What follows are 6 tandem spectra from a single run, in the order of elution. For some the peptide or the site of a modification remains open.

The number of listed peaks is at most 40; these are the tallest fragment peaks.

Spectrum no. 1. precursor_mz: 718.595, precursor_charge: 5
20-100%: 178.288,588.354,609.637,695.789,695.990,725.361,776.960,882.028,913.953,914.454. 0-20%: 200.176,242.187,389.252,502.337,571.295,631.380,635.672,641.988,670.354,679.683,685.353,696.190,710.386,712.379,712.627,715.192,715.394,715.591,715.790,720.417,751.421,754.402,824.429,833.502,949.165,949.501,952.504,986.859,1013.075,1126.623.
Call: DVRQPEVKEEKPEFDPILLRPVDDLELTVR[Methyl]
Confidence: 35%
Other contenders: another sequence or form, 65%
Peak labels:
y3 +TVR[Methyl]: 389.252
y4 +L: 502.337
y5 +E: 631.380
y12++: 720.417
y13++ +L: 776.960
y14++ +I: 833.502
y15++ +P: 882.028
y15+++: 588.354
y17++ +FD: 1013.075
b6: 725.361
b7 +V: 824.429
b14+++: 571.295
b15++ +D: 913.953
b15+++: 609.637
b16+++ +P: 641.988
b17+++ +I: 679.683
b24+++: 949.165
b25+++ +L: 986.859
p-NH3^5: 715.192
p-NH3^5 M+1: 715.394
p-NH3^5 M+2: 715.591
p-NH3^5 M+3: 715.790
b15++ M+1: 914.454
b24+++ M+1: 949.501

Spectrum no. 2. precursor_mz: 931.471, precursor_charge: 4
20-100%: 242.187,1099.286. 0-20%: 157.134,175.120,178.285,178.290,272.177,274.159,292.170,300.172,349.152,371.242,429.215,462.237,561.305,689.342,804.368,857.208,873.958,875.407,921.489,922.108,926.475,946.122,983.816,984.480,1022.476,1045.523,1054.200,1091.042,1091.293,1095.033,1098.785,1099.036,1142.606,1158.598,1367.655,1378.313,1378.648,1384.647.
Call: GYQLVSDAASLNSVTEAN[Deamidated]QQKPLLGLFADGNM[Oxidation]PVR with an M+2 precursor
Confidence: 50%
Other contenders: GYQLVSDAASLNSVTEANQQ[Deamidated]KPLLGLFADGNM[Oxidation]PVR with an M+2 precursor, 15%; GYQLVSDAASLNSVTEANQ[Deamidated]QKPLLGLFADGNM[Oxidation]PVR with an M+2 precursor, 15%; GYQLVSDAASLN[Deamidated]SVTEANQQKPLLGLFADGNM[Oxidation]PVR with an M+2 precursor, 15%; another sequence or form, 5%
Peak labels, taking the likeliest candidate:
y1 +R: 175.120
y3 +PV: 371.242
y6 +GNM[Oxidation]: 689.342
y7 +D: 804.368
y8 +A: 875.407
y9 +F: 1022.476
y21++: 1158.598
y30+++: 1054.200
b3 +GYQ: 349.152
b4 +L: 462.237
b5 +V: 561.305
b21-NH3++: 1095.033
p-H2O++++: 926.475

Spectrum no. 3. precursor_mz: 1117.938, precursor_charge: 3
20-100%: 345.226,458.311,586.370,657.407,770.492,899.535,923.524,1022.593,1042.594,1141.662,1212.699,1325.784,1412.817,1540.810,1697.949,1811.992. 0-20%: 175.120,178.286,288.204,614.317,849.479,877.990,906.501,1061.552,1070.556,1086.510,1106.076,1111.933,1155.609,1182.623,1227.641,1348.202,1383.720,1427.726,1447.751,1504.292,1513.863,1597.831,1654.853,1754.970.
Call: AELDGKPVIVC[Carbamidomethyl]STGIGGPSTSIAVE[Methyl]ELAQLGIR
Confidence: 90%
Modifications: carbamidomethylation on C11 and methylation on E25
Formula: C145H247N39O49S
Monoisotopic mass: 3350.7756 Da
Share of listed intensity explained: 96%
Peak labels:
y1 +R: 175.120
y2 +I: 288.204
y3 +G: 345.226
y4 +L: 458.311
y5 +Q: 586.370
y6 +A: 657.407
y7 +L: 770.492
y8 +E: 899.535
y9 +E[Methyl]: 1042.594
y10 +V: 1141.662
y11 +A: 1212.699
y12 +I: 1325.784
y13 +S: 1412.817
y14 +T: 1513.863
y16 +PS: 1697.949
y16++: 849.479
y17 +G: 1754.970
y17++: 877.990
y18 +G: 1811.992
y18++: 906.501
b6: 614.317
b9 +PVI: 923.524
b10 +V: 1022.593
b11 +C[Carbamidomethyl]: 1182.623
b14 +STG: 1427.726
b15 +I: 1540.810
b16 +G: 1597.831
b17 +G: 1654.853
b22++: 1070.556
b23++ +A: 1106.076
b24++ +V: 1155.609
b27++ +E[Methyl]EL: 1348.202
b28++ +A: 1383.720
b29++ +Q: 1447.751
b30++ +L: 1504.292
b22-H2O++: 1061.552
p-H2O+++: 1111.933

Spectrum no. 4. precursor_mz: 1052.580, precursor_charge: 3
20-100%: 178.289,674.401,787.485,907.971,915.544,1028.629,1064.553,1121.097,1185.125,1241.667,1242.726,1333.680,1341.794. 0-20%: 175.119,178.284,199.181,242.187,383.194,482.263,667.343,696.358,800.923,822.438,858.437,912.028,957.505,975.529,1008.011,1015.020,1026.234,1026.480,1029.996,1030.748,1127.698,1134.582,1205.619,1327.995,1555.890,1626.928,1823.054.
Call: no confident match

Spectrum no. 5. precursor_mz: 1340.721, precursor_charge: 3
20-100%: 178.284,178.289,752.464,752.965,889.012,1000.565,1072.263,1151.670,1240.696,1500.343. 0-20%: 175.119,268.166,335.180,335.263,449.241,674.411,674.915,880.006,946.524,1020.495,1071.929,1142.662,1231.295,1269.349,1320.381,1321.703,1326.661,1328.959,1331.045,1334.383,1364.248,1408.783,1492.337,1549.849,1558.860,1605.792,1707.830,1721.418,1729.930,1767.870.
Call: ITAYIEDVDALAQAGADIIAIDGTDRPRPVPVETLLAR with an M+1 precursor
Confidence: 50%
Other contenders: ITAYIEDVDALAQ[Deamidated]AGADIIAIDGTDRPRPVPVETLLAR, 10%; another sequence or form, 40%
A deamidated peptide is hard to tell from a heavier isotope of the unmodified one.
Peak labels, taking the likeliest candidate:
y1 +R: 175.119
y12++: 674.411
y13++ +R: 752.464
y16++ +GTD: 889.012
y17++ +D: 946.524
y21++: 1151.670
y29++: 1500.343
b4: 449.241
b9: 1020.495
y16-H2O++: 880.006
y21-H2O++: 1142.662
y26-NH3++: 1364.248
b3-H2O: 268.166
p-H2O+++: 1334.383
y12++ M+1: 674.915
y13++ M+1: 752.965

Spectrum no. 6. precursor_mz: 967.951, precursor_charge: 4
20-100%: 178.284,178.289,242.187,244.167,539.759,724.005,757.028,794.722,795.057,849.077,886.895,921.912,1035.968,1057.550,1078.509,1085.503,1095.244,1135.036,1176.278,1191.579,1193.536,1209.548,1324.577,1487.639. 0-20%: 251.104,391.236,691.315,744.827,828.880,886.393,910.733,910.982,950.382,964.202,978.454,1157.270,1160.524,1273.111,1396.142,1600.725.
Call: LNGDHVTHPDFM[Oxidation]LYDALDVVLYMDPMC[Carbamidomethyl]LDAFPK
Confidence: 85%
Other contenders: another sequence or form, 15%
Modifications: oxidation on M12 and carbamidomethylation on C27
Formula: C174H258N40O52S4
Monoisotopic mass: 3867.7657 Da
Share of listed intensity explained: 72%
Peak labels:
y2 +PK: 244.167
y3 +F: 391.236
y9: 1078.509
y9++: 539.759
y10 +D: 1193.536
y11 +M: 1324.577
y12 +Y: 1487.639
y13 +L: 1600.725
b14++: 828.880
b15++ +D: 886.393
b16++ +A: 921.912
b17++ +L: 978.454
b18++ +D: 1035.968
b19++ +V: 1085.503
b19+++: 724.005
b20++ +V: 1135.036
b20+++: 757.028
b21++ +L: 1191.579
b21+++: 794.722
b22++ +Y: 1273.111
b22+++: 849.077
b24++ +MD: 1396.142
b21+++ M+1: 795.057
b15++ M+1: 886.895

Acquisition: Sample: Escherichia coli. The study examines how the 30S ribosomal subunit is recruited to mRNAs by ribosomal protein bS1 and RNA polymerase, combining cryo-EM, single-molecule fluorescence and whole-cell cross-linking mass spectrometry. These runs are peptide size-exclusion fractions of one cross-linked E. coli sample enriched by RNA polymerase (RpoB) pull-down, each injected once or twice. Experimental condition: fraction: peptide SEC fraction 5. Cleavage enzyme: trypsin. Run on Orbitrap Fusion Lumos, fragmented with HCD.